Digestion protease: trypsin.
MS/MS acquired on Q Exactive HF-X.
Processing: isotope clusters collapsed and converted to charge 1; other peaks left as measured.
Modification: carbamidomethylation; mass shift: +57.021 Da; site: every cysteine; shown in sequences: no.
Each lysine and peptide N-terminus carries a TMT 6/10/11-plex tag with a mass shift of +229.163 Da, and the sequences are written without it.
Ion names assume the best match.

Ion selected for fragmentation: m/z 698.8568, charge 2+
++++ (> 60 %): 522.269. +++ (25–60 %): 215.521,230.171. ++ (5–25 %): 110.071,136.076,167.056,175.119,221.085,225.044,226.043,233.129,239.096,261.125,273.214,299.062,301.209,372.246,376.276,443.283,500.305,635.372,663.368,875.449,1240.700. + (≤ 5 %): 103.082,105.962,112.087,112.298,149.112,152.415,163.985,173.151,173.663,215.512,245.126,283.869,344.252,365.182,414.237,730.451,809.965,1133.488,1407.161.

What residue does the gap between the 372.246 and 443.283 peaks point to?
Gap 71.037: alanine (A), residue mass 71.037.

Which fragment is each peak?
112.09 is immonium R-NH3, 136.08 is immonium Y, 175.12 is y1, 230.17 is intact tag, 233.13 is YP-CO internal, 245.13 is y2-NH3, 261.13 is YP internal, 273.21 is a1, 301.21 is b1, 344.25 is a2, 372.25 is b2, 443.28 is b3, 500.31 is b4, 522.27 is y4, 635.37 is a5, 663.37 is b5, 875.45 is b7

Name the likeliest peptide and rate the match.
1) AAAGYPDPYSR (99%)

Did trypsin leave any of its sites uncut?
None present.

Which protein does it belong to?
Epiplakin (EPPK1, P58107), residues 1323 to 1333.

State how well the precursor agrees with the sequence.
Error in ppm: +0.3 (calculated m/z 698.8566).

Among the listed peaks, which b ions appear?
b1, b2, b3, b4, b5 and b7.